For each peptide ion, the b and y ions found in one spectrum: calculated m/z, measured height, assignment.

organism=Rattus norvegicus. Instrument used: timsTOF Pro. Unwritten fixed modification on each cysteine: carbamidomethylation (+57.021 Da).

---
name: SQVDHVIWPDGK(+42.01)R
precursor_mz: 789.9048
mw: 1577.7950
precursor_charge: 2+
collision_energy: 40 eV
ms2:
  402.2459: 70  # y3
  430.1932: 100  # b4
  517.2729: 50  # y4
  567.2521: 32  # b5
  614.3256: 37  # y5
  666.3206: 29  # b6
  779.4046: 59  # b7
  800.4050: 95  # y6
  913.4890: 56  # y7
  965.4839: 46  # b8
  1012.5574: 31  # y8
  1149.6163: 6  # y9
  1177.5636: 51  # b10
  1264.6433: 48  # y10
  1363.7117: 6  # y11

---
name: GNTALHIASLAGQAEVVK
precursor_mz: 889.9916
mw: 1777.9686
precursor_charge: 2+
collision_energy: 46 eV
ms2:
  474.2922: 100  # y4
  545.3293: 43  # y5
  594.2994: 70  # b6
  707.3835: 33  # b7
  730.4094: 90  # y7
  978.5367: 34  # b10
  1049.5739: 54  # b11
  1072.5997: 61  # y11
  1322.7427: 71  # y13

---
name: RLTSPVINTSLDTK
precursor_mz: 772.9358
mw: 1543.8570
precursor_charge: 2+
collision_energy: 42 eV
ms2:
  248.1605: 100  # y2
  363.1874: 88  # y3
  476.2715: 62  # y4
  563.3035: 94  # y5
  654.3933: 59  # b6
  767.4774: 89  # b7
  778.3941: 53  # y7
  881.5203: 53  # b8
  891.4782: 59  # y8
  1182.6841: 58  # b11
  1297.7111: 52  # b12
  1398.7587: 40  # b13

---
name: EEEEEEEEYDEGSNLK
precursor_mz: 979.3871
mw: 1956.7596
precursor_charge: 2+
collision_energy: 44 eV
ms2:
  259.0925: 48  # b2
  461.2718: 68  # y4
  646.2202: 41  # b5
  647.3359: 33  # y6
  762.3628: 100  # y7
  925.4261: 54  # y8
  1054.4688: 9  # y9
  1183.5114: 25  # y10
  1312.5540: 23  # y11

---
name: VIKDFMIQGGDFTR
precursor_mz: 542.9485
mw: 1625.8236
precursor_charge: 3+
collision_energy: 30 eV
ms2:
  276.1666: 52  # y2
  423.2350: 44  # y3
  447.2274: 30  # y8(2+)
  456.2816: 31  # b4
  538.2620: 34  # y4
  595.2834: 36  # y5
  603.3501: 36  # b5
  652.3049: 100  # y6
  707.8428: 36  # y12(2+)
  734.3906: 26  # b6
  764.3848: 34  # y13(2+)
  780.3635: 57  # y7
  847.4746: 30  # b7

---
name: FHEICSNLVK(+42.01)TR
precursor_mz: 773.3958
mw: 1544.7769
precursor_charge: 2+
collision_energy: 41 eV
ms2:
  285.1346: 55  # b2
  414.1772: 100  # b3
  446.2722: 30  # y3
  527.2612: 45  # b4
  545.3406: 26  # y4
  658.4246: 34  # y5
  687.2919: 22  # b5
  772.4676: 12  # y6
  774.3239: 22  # b6
  859.4996: 39  # y7
  888.3669: 35  # b7
  1001.4509: 27  # b8
  1019.5302: 24  # y8
  1100.5193: 17  # b9
  1132.6143: 45  # y9
  1261.6569: 40  # y10
  1270.6249: 10  # b10

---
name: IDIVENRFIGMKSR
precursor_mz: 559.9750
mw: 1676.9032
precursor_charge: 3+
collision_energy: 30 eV
ms2:
  521.2864: 39  # y4
  578.3079: 24  # y5
  619.3271: 45  # y10(2+)
  668.8613: 31  # y11(2+)
  691.3920: 27  # y6
  725.4034: 100  # y12(2+)
  782.9169: 65  # y13(2+)
  838.4604: 36  # y7
  987.5258: 23  # b8

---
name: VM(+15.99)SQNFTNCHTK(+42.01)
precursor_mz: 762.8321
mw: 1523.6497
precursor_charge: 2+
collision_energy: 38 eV
ms2:
  247.1111: 87  # b2
  334.1431: 55  # b3
  427.2299: 26  # y3
  462.2017: 51  # b4
  576.2446: 42  # b5
  587.2606: 100  # y4
  701.3035: 69  # y5
  723.3130: 82  # b6
  802.3512: 86  # y6
  949.4196: 42  # y7
  1063.4625: 18  # y8
  1191.5211: 41  # y9
  1278.5532: 42  # y10

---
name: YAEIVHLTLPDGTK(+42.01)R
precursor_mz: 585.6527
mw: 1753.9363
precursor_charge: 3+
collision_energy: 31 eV
ms2:
  357.1845: 35  # b6(2+)
  358.1903: 77  # y6(2+)
  364.1503: 40  # b3
  413.7265: 6  # b7(2+)
  464.2504: 56  # b8(2+)
  503.2936: 66  # y4
  576.3028: 42  # b5
  590.3276: 55  # y10(2+)
  618.3206: 40  # y5
  639.8619: 100  # y11(2+)
  696.4039: 72  # y12(2+)
  713.3617: 15  # b6
  715.3734: 93  # y6
  760.9252: 75  # y13(2+)
  796.4437: 49  # y14(2+)
  826.4457: 43  # b7
  828.4574: 51  # y7
  927.4935: 54  # b8
  929.5051: 32  # y8
  1040.5775: 34  # b9
  1042.5891: 25  # y9
  1179.6481: 33  # y10